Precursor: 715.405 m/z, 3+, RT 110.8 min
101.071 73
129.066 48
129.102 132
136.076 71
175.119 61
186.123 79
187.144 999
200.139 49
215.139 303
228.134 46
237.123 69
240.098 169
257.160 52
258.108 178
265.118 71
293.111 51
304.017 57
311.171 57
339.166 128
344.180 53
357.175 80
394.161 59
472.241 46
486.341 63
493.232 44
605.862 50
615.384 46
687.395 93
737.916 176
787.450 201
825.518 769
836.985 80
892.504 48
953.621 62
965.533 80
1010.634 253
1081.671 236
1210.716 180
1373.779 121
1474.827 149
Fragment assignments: 175.119 -> y1 +R | 486.341 -> y4 +LVV | 615.384 -> y5 +E | 825.518 -> y7 +PI | 953.621 -> y8 +K | 1010.634 -> y9 +G | 1081.671 -> y10 +A | 1210.716 -> y11 +E | 605.862 -> y11++ | 1373.779 -> y12 +Y | 687.395 -> y12++ | 1474.827 -> y13 +T | 737.916 -> y13++ | 787.450 -> y14++ +V | 836.985 -> y15++ +V | 965.533 -> y17++ +EQ | 215.139 -> b2 +TL | 344.180 -> b3 +E | 472.241 -> b4 +Q | 257.160 -> y2-NH3 | 892.504 -> y16-NH3++ | 187.144 -> a2 | 129.066 -> internal-AG | 186.123 -> internal-GK | 200.139 -> internal-QV-CO | 228.134 -> internal-QV | 237.123 -> internal-TY-CO | 240.098 -> internal-EQ-H2O | 258.108 -> internal-EQ | 265.118 -> internal-TY | 293.111 -> internal-YE | 339.166 -> internal-EQV-H2O | 357.175 -> internal-EQV | 394.161 -> internal-TYE | 493.232 -> internal-VTYE | 101.071 -> Imm-Q | 136.076 -> Imm-Y
Possible identities: {"TLEQVVTYEAGKPIELVVR": "high"}
Mods: none
Monoisotopic mass: 2143.1889 Da
Explained intensity: 96%
Source protein: Histidinol-phosphate aminotransferase (hisC, A0AAI8MHI2)
Position in protein: 20-38
Protein's organism: Helicobacter cinaedi

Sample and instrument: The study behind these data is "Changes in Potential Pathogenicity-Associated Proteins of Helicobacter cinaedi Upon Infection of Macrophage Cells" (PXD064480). Sample: Helicobacter cinaedi CCUG 18818 = ATCC BAA-847. Proteome of Helicobacter cinaedi strain BAA-847 was profiled under standard culture conditions and after 24 h infection of M1-type macrophages derived from donor blood, to find proteins linked to pathogenicity and foam cell formation. The sample: strain: ATCC BAA-847. Proteolysis: trypsin. Acquisition instrument: Q Exactive HF.